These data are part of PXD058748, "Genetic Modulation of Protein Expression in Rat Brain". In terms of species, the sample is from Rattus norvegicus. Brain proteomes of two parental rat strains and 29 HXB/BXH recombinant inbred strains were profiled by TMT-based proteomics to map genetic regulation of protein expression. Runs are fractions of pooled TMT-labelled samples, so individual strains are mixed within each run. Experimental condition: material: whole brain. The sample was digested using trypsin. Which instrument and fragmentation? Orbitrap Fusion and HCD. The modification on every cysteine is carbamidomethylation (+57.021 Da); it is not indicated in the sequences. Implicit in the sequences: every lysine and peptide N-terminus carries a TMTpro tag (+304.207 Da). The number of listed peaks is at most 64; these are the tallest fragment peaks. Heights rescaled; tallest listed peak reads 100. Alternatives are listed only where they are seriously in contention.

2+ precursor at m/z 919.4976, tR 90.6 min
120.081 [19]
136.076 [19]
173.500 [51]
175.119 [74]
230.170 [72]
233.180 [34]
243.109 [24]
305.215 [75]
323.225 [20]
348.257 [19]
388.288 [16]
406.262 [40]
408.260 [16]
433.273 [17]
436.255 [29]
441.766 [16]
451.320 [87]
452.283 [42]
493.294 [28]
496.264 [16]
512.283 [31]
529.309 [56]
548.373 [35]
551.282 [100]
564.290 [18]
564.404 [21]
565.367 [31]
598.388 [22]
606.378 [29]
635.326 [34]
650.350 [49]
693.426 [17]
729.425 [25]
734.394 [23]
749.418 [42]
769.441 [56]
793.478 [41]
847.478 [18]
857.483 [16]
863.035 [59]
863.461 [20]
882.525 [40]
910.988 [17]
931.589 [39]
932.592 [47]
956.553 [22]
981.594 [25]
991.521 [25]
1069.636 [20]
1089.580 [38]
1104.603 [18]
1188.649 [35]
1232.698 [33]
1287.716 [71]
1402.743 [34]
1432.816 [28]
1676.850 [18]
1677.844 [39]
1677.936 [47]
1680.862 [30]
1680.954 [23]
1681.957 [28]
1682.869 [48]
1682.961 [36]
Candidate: MDVVNQLVAGGQFR (very strong, 99%)
PTMs: only the fixed ones; Calculated mass: 1836.9841 Da; Precursor mass error: -1.9 ppm; Bonds covered: 10 of 13; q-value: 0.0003; Species: Rattus norvegicus
Peak annotations:
120.081 [19] [Imm-F]
136.076 [19] [?]
173.500 [51] [?]
175.119 [74] [y1]
230.170 [72] [?]
233.180 [34] [?]
243.109 [24] [internal GGQ]
305.215 [75] [tag ion]
323.225 [20] [?]
348.257 [19] [?]
388.288 [16] [?]
406.262 [40] [?]
408.260 [16] [a1]
433.273 [17] [?]
436.255 [29] [b1]
441.766 [16] [?]
451.320 [87] [?]
452.283 [42] [?]
493.294 [28] [?]
496.264 [16] [?]
512.283 [31] [?]
529.309 [56] [?]
548.373 [35] [?]
551.282 [100] [b2]
564.290 [18] [y5]
564.404 [21] [?]
565.367 [31] [?]
598.388 [22] [?]
606.378 [29] [?]
635.326 [34] [y6]
650.350 [49] [b3]
693.426 [17] [?]
729.425 [25] [?]
734.394 [23] [y7]
749.418 [42] [b4]
769.441 [56] [?]
793.478 [41] [?]
847.478 [18] [y8]
857.483 [16] [?]
863.035 [59] [?]
863.461 [20] [b5]
882.525 [40] [?]
910.988 [17] [precursor-NH3++]
931.589 [39] [?]
932.592 [47] [?]
956.553 [22] [?]
981.594 [25] [?]
991.521 [25] [b6]
1069.636 [20] [?]
1089.580 [38] [y10]
1104.603 [18] [b7]
1188.649 [35] [y11]
1232.698 [33] [?]
1287.716 [71] [y12]
1402.743 [34] [y13]
1432.816 [28] [?]
1676.850 [18] [?]
1677.844 [39] [?]
1677.936 [47] [?]
1680.862 [30] [?]
1680.954 [23] [?]
1681.957 [28] [?]
1682.869 [48] [?]
1682.961 [36] [?]